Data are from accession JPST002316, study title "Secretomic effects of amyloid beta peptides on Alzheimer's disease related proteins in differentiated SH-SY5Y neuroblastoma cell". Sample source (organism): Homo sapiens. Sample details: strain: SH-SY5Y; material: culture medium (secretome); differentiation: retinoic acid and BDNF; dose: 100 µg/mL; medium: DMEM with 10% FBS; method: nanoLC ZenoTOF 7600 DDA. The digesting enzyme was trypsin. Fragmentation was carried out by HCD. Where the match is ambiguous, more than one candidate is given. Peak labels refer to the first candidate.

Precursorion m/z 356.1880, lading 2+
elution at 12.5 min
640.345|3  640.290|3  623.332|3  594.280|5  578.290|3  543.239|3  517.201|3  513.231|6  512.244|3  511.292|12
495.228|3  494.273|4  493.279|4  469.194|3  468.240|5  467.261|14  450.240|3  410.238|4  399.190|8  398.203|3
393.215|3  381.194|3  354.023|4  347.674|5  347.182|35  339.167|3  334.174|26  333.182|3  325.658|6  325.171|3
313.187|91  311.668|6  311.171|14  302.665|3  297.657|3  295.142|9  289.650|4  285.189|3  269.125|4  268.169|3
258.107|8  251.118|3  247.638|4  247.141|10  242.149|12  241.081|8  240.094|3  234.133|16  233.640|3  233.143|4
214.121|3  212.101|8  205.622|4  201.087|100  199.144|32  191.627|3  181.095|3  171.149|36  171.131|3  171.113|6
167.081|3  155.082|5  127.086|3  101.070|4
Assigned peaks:
171.149,a2
181.095,internal-PT(-h2o)
199.144,b2
201.087,y2-H2O
212.101,internal-NP
214.121,internal-VN
285.189,a3
295.142,internal-NPT(-h2o)
311.171,internal-VNP
313.187,b3
347.182,precursor-H2O²⁺
347.674,precursor-NH3²⁺
393.215,b4-NH3
399.190,y4
410.238,b4
493.279,b5
495.228,y5-H2O
513.231,y5
594.280,y6-H2O
Interpretation: VVNPT(-h2o)EA - 0.40; alternatively VVNPTE(-h2o)A - 0.40